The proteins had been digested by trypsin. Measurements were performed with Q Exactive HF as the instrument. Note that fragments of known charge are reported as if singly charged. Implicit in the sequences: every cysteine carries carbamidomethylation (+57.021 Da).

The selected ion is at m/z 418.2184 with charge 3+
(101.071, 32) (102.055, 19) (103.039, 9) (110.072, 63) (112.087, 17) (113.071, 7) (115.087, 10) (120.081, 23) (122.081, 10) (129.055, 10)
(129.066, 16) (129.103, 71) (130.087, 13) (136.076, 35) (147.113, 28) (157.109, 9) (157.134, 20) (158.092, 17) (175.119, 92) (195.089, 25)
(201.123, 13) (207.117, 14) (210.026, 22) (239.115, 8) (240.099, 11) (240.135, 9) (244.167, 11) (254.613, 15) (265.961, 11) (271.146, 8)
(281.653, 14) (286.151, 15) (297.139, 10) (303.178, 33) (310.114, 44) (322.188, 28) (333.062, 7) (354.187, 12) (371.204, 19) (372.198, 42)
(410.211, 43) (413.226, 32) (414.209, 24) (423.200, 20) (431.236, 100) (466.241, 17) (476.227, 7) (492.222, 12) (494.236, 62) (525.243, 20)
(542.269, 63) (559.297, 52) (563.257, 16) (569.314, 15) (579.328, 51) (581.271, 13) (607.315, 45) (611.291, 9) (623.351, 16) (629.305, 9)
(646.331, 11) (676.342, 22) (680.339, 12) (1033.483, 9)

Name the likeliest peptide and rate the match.
AIHGDLSQQQR
Reliability: 0.95

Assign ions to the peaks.
431.236 → y3
175.119 → y1
542.269 → y4-NH3
110.072 → H immonium
494.236 → b5
559.297 → y4
579.328 → a6
607.315 → b6
310.114 → internal HGD
303.178 → y2
101.071 → Q immonium
413.226 → y3-H2O
322.188 → b3
195.089 → internal HG
414.209 → y3-NH3
676.342 → b7-H2O
423.200 → internal IHGD
157.134 → a2
371.204 → y6-H2O(2+)
158.092 → y1-NH3
112.087 → R-NH3 immonium
466.241 → a5
286.151 → y2-NH3
201.123 → internal LS
646.331 → y5
629.305 → y5-NH3
157.109 → y1-H2O
476.227 → b5-H2O

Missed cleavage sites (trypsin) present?
No, none.

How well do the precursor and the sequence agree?
That is an error of +1.1 ppm, since the calculated m/z is 418.2179.